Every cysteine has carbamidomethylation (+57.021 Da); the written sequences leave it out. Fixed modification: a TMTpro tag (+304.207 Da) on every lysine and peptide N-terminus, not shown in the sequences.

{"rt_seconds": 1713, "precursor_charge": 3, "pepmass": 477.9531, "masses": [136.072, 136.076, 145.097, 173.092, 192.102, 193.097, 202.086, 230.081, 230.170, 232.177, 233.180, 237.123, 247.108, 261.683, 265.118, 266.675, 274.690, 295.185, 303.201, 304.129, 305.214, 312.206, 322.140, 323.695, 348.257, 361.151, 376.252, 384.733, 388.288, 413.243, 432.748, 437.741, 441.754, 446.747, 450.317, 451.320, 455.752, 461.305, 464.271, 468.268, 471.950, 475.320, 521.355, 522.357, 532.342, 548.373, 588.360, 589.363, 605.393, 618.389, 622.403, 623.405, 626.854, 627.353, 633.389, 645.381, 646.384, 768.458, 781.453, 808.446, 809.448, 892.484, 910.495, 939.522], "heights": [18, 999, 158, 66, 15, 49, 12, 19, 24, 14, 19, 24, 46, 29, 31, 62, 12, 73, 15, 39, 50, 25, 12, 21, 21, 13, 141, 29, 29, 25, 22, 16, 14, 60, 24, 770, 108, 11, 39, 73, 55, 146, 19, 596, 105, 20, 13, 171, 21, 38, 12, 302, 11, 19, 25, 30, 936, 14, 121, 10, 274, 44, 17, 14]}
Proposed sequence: AVGGGYTAK
Confidence: near certain, 99%
Precursor mass error: -0.3 ppm
Explained intensity: 86%
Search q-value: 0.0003
Neutral mass: 1430.837 Da
Peptide ends: one end was not made by the enzyme
Residues the ladder does not order: none
Labelled peaks: 451.320 (y1) | 522.357 (y2) | 261.683 (y2++) | 623.405 (y3) | 312.206 (y3++) | 376.252 (b1) | 475.320 (b2) | 532.342 (b3) | 589.363 (b4) | 646.384 (b5) | 809.448 (b6) | 910.495 (b7) | 605.393 (y3-H2O) | 303.201 (y3-H2O++) | 768.458 (y4-H2O) | 384.733 (y4-H2O++) | 413.243 (y5-H2O++) | 441.754 (y6-H2O++) | 939.522 (y7-H2O) | 892.484 (b7-H2O) | 348.257 (a1) | 618.389 (a5) | 781.453 (a6) | 471.950 (p-H2O+++) | 145.097 (int(TA-CO)) | 173.092 (int(TA)) | 237.123 (int(YT-CO)) | 247.108 (int(YT-H2O)) | 265.118 (int(YT)) | 304.129 (int(GYT-H2O)) | 322.140 (int(GYT)) | 136.076 (imm. Y) | 305.214 (intact tag)

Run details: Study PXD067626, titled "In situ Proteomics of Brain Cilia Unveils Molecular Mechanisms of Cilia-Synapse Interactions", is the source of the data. This sample is of Mus musculus origin. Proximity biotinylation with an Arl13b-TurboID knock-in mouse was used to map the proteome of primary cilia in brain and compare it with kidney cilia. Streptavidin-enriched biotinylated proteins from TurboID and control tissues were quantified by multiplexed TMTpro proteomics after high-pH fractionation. Recorded for this sample: extract: streptavidin-enriched biotinylated proteins; fraction: fraction 7. Digestion protease: trypsin. Which fragmentation method? HCD.